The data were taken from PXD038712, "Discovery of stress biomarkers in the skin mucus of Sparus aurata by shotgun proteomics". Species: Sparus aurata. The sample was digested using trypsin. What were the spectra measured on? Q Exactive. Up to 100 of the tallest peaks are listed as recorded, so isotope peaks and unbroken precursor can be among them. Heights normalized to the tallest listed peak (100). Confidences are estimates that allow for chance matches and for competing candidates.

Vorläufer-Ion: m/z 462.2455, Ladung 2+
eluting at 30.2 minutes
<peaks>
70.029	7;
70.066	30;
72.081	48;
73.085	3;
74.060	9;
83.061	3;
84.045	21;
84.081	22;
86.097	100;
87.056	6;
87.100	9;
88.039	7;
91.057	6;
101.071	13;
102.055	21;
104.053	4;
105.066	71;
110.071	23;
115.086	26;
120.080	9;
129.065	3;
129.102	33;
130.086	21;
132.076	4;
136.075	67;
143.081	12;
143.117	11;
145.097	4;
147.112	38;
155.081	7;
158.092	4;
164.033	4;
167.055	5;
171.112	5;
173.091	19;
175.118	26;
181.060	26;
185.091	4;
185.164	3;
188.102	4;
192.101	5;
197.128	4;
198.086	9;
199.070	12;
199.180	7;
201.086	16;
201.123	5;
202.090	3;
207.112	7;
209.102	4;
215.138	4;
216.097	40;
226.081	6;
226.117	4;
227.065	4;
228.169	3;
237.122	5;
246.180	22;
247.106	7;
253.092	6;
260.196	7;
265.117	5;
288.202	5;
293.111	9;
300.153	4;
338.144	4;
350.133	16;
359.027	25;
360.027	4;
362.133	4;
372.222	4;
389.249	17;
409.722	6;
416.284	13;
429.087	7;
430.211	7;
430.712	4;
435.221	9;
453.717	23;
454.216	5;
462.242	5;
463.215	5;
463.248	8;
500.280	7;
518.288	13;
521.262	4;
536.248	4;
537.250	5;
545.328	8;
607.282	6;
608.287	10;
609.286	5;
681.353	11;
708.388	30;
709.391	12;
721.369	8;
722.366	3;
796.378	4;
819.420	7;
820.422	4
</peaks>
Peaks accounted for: 86.097 imm L/I, 136.075 imm Y, 72.081 imm V, 216.097 b2, 147.112 y1, 129.102 y1-H2O, 708.388 y6, 84.081 imm K-NH3, 246.180 y2, 130.086 y1-NH3, 84.045 imm E-H2O, 102.055 imm E, 350.133 internal-YEG, 416.284 y4, 101.071 imm Q, 199.070 b2-NH3, 709.391 y6 13C, 87.100 imm L/I 13C, 198.086 b2-H2O, 545.328 y5, 819.420 y7-NH3, 409.722 y7-H2O^2, 463.215 internal-YEGI, 462.242 prec^2, 300.153 internal-EGI, 188.102 a2, 362.133 b3-NH3, 820.422 y7-NH3 13C, 228.169 y2-H2O, 73.085 imm V 13C
Possible peptides:
1) SQYEGIVK | 0.99
Modifications: none
Formula: C41H66N10O14
Mass error: +0.5 ppm
Matched intensity: 48%
Cleavages seen: 5 of 7
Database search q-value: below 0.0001
Protein match: Si:ch211-243g18.2 (si:ch211-243g18.2, A0A671XZM5)
Location: 246-253
Measured neutral mass: 922.476 Da
Order not fixed by the main ion series: S1-Q2, G5-I6